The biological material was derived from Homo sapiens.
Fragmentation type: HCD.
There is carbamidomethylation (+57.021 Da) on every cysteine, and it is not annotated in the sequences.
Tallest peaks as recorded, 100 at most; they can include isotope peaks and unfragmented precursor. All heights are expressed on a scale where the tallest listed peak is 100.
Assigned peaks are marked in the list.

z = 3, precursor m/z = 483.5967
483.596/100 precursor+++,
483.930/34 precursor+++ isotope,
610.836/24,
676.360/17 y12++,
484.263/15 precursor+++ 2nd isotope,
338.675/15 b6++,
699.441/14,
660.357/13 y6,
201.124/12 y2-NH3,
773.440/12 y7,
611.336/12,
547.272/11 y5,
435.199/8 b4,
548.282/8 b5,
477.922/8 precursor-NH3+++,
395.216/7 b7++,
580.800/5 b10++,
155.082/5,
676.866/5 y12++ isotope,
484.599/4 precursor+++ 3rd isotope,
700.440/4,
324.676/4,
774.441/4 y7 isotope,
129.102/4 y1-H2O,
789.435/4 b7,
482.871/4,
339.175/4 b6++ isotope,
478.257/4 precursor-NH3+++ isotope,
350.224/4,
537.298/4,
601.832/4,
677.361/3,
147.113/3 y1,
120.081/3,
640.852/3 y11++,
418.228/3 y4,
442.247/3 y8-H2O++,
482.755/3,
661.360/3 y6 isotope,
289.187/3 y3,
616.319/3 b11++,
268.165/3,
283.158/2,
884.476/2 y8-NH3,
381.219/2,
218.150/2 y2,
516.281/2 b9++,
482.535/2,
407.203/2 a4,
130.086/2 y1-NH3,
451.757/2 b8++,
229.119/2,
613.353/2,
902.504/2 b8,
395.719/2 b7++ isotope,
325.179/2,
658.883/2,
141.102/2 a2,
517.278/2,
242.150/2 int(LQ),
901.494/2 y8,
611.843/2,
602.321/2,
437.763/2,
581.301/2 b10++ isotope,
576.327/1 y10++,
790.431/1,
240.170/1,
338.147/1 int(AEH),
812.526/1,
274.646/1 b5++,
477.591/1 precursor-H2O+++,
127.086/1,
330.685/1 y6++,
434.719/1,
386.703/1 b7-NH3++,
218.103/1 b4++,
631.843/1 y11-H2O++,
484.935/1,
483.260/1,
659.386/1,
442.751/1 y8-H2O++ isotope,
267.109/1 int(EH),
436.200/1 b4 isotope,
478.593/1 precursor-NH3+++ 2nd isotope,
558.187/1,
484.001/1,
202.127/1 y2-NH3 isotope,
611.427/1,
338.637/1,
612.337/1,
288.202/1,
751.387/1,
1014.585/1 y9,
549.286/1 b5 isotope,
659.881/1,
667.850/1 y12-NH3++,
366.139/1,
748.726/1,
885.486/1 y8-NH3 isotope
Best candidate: PAEHLQLLEEAAK (0.99)
Mods: none | Calculated mass: 1447.7671 Da | Precursor error: +0.8 ppm | Share of listed intensity explained: 73% | Bond coverage: 12 of 12 | Protein match: DNA replication licensing factor MCM5 (MCM5, P33992) | Order not shown by the fragments: none